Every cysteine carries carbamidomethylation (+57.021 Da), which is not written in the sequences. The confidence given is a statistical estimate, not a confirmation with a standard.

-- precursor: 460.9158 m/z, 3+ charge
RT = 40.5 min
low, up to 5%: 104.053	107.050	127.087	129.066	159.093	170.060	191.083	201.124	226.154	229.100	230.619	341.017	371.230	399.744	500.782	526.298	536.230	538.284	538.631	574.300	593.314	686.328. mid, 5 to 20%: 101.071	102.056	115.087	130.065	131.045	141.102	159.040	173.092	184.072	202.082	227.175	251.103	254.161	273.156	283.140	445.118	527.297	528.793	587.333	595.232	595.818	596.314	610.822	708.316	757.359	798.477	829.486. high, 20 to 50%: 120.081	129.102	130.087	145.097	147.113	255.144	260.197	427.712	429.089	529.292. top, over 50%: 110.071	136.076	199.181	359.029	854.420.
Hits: {"LLGGSVPACHELK": "firm, 99%"}
Chemical formula: C60H101N17O18S; Calculated monoisotopic mass: 1379.7231 Da; Intensity explained: 44%; Bonds covered: 7 of 12; Protein match: Endothelial zinc finger protein induced by tumor necrosis factor alpha (ZNF71, Q9NQZ8); Position in protein: 67-79; Protein's organism: Homo sapiens; Observed mass: 1379.726 Da
Ions assigned: 147.113 [y1]; 260.197 [y2]; 526.298 [y4]; 686.328 [y5]; 757.359 [y6]; 854.420 [y7]; 427.712 [y7^2]; 227.175 [b2]; 129.102 [y1-18]; 130.087 [y1-17]; 371.230 [y3-18]; 199.181 [a2]; 184.072 [int GGS-18]; 202.082 [int GGS]; 595.232 [int PACHE]; 708.316 [int PACHEL]; 102.056 [imm(E)]; 110.071 [imm(H)]

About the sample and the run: Organism: Homo sapiens. Sample details: strain: U2OS; treatment: hydroxyurea; time: 2 h; extract: His10-SUMO-2 conjugate purification (denaturing). The proteins underwent trypsin digestion. Fragmentation = HCD.